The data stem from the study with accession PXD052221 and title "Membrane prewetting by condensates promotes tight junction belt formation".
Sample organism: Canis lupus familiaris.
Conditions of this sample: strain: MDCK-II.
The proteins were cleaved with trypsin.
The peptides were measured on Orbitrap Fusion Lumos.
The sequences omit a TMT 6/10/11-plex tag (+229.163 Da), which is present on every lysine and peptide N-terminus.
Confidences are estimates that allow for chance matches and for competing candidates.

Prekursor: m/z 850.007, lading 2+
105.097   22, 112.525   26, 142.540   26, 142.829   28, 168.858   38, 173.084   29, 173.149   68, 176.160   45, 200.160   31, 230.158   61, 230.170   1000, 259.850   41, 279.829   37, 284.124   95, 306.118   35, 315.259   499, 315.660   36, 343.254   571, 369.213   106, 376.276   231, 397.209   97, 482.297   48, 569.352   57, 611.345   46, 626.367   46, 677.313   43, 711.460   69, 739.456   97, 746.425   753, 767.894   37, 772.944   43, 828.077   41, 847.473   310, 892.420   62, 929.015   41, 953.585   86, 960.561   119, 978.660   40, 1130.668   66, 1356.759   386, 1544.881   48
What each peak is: [(376.276, "y1 +K"), (746.425, "y5"), (847.473, "y6 +T"), (960.561, "y7 +I"), (1130.668, "y9 +GL"), (1356.759, "y11 +PE"), (343.254, "b1 +I"), (569.352, "b3 +PE"), (626.367, "b4 +G"), (739.456, "b5 +L"), (953.585, "b7 +IT"), (315.259, "a1"), (711.460, "a5"), (284.124, "PEG internal"), (369.213, "ITPG internal"), (397.209, "PEGL internal"), (230.170, "tag ion")]
Peptide: IPEGLITPGSEK, probability 99%
Modified residues: only the fixed ones; Elemental formula: C71[13C]8H133N15[15N]2O23; Calculated mass: 1697.9969 Da; Intensity explained: 83%; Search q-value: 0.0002; Neutral mass: 1697.999 Da; Residues whose order the peaks leave open: P2-E3, P8-E11